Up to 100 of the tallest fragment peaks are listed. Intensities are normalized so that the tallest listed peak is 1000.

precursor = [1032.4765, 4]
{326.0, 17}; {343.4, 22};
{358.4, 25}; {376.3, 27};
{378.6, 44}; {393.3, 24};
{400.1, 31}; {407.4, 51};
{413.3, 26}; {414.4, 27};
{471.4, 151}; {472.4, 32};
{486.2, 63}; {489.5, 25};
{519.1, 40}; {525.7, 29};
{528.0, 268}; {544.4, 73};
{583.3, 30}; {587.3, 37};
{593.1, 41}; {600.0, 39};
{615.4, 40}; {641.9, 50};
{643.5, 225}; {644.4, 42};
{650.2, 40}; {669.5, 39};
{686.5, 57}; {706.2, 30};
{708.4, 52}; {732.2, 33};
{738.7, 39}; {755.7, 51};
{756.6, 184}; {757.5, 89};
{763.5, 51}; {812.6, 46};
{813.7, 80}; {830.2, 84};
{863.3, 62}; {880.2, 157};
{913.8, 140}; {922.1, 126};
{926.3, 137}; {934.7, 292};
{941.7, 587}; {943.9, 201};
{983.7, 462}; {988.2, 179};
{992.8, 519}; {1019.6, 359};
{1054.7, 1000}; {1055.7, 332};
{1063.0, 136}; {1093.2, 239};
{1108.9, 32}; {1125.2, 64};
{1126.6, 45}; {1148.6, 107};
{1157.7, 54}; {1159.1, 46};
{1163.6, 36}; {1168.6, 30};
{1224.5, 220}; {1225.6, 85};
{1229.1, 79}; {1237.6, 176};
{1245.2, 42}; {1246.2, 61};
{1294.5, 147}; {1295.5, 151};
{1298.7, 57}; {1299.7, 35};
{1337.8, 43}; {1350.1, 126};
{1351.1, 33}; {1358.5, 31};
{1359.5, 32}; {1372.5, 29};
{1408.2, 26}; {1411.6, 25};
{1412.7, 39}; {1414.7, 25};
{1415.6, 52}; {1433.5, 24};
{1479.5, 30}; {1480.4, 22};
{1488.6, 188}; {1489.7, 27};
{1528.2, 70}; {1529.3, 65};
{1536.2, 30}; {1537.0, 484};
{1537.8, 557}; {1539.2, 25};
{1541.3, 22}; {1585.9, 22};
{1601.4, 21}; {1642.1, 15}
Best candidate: [+229.1629]-LGGSVLGQIPFLQNC[+57.0215]EDEDS[+79.9663]DEDDELDSVQHK[+229.1629], probability 0.95
Molecular formula: C165[13C]8H271N42[15N]2O68PS
Explained intensity: 55%
Bonds covered: 17 of 31
Source protein: Striatin-4 (STRN4, Q9NRL3)
Protein positions: 257-288
Protein's organism: Homo sapiens
Order not shown by the fragments: P10-F11, D17-S20, D21-E25, L26-H31
Peak identities: 343.4 b1+, 358.4 y1-H2O+, 376.3 y1+, 471.4 b8++, 528.0 b9++, 544.4 b4+, 643.5 b5+, 644.4 b5+ M+1, 756.6 b6+, 757.5 b6+ M+1, 813.7 b7+, 830.2 y12++, 913.8 y13++ or a8+, 922.1 y14-H3PO4++, 941.7 b8+, 943.9 y21+++, 992.8 y22+++ or y23-H3PO4+++, 1054.7 b9+, 1055.7 y7+, 1063.0 y24+++, 1093.2 y16++, 1148.6 y17-H2O++, 1157.7 y17++, 1224.5 y29+++, 1237.6 y18++, 1294.5 y19++, 1358.5 y20++, 1488.6 y22++ or y23-H3PO4++, 1537.0 b25++ or y23++

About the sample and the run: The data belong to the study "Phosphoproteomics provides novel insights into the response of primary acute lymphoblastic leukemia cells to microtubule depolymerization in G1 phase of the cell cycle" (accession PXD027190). Material from Homo sapiens was analysed. Sample details: strain: ALL-5 primary acute lymphoblastic leukemia cells; material: cells (G1 phase, elutriated); health: acute lymphoblastic leukemia; medium: Iscove's Modified Dulbecco's Medium with supplements; extract: phosphopeptide enriched (TiO2 and Fe-NTA). Enzyme: trypsin. Which instrument? Orbitrap Fusion Lumos. Fragments were measured at unit resolution, so match them within 0.5 m/z.